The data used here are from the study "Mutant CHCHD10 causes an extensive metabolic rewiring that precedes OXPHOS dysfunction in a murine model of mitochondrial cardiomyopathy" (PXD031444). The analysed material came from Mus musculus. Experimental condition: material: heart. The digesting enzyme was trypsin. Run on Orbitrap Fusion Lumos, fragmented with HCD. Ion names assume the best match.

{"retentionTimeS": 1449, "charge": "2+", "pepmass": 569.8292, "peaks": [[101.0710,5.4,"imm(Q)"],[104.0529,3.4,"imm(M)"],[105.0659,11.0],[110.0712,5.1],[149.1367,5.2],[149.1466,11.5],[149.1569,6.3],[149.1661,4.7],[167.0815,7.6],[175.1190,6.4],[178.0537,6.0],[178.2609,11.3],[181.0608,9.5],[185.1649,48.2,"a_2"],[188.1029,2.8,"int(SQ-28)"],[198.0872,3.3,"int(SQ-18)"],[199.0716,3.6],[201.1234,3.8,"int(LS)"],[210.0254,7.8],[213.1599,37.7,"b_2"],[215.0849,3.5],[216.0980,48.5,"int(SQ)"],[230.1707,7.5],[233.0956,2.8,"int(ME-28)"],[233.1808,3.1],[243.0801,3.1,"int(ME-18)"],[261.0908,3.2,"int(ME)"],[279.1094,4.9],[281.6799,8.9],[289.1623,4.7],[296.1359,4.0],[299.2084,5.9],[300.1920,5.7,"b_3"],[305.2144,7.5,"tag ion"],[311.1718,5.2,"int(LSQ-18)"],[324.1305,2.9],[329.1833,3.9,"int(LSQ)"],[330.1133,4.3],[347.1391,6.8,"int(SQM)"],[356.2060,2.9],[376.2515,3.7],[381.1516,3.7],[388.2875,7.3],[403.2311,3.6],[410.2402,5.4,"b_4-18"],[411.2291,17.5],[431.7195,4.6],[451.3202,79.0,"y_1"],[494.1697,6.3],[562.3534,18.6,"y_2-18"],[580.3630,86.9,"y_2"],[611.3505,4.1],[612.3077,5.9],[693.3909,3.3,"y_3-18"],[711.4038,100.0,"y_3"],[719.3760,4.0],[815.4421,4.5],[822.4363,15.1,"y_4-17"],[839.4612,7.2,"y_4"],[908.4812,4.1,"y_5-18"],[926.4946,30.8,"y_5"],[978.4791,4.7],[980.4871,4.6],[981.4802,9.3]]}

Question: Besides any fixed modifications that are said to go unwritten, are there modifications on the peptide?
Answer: Yes; a TMTpro tag on K7.

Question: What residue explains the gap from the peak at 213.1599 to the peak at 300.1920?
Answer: It works out to 87.0321, which fits serine (S) (residue mass 87.0320).

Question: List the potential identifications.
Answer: VLSQMEK[TMTpro]
Confidence in the match: 99%
Competing matches: n/a